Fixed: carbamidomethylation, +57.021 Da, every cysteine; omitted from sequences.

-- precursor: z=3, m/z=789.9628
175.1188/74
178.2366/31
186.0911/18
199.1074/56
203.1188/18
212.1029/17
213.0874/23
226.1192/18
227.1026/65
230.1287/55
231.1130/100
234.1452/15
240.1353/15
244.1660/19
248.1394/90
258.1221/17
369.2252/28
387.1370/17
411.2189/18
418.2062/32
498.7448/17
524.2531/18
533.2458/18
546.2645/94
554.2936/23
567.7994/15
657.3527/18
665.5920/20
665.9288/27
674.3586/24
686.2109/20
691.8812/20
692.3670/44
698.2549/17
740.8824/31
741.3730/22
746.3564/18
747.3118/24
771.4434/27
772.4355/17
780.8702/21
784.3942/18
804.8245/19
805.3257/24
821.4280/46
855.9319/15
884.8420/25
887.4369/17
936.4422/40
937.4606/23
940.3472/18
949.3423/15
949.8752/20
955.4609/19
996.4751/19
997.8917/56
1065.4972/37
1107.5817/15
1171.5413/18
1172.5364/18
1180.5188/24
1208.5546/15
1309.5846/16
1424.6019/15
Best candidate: QFPECDS[Phospho]DEDEDFKQQDR [confident, 99%]
Mods: phosphorylation on S7
Precursor error: +1.3 ppm
Explained intensity: 42%
Observed mass: 2366.867 Da
Cleavage: one end was not made by the enzyme
Stretches of unproven order: Q1-F2, P3-S7, Q16-D17
Explained peaks: 175.1188 y1 | 248.1394 a2 | 258.1221 b2-H2O | 387.1370 internal PEC | 411.2189 y6 2+ | 418.2062 y3 | 524.2531 y8-H2O 2+ | 533.2458 y8 2+ | 546.2645 y4 | 674.3586 y5 | 698.2549 y16 3+ | 747.3118 y12-H3PO4 2+ | 804.8245 y13-H3PO4 2+ | 805.3257 y13-H3PO4 2+ isotope | 821.4280 y6 | 884.8420 y14-H3PO4 2+ | 936.4422 y7 | 997.8917 y16-H3PO4 2+ | 1065.4972 y8 | 1180.5188 y9 | 1309.5846 y10 | 1424.6019 y11

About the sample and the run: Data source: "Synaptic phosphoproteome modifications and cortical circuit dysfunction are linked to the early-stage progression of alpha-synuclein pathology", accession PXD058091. Source species: Mus musculus. The sample: strain: C57; material: sensorimotor cortex homogenate; treatment: alpha-synuclein preformed fibrils; time: 3 months post-injection; extract: phosphopeptide enrichment (PolyMAC). enzyme=trypsin. The instrument in this experiment was Orbitrap Fusion Lumos; ions were fragmented by HCD.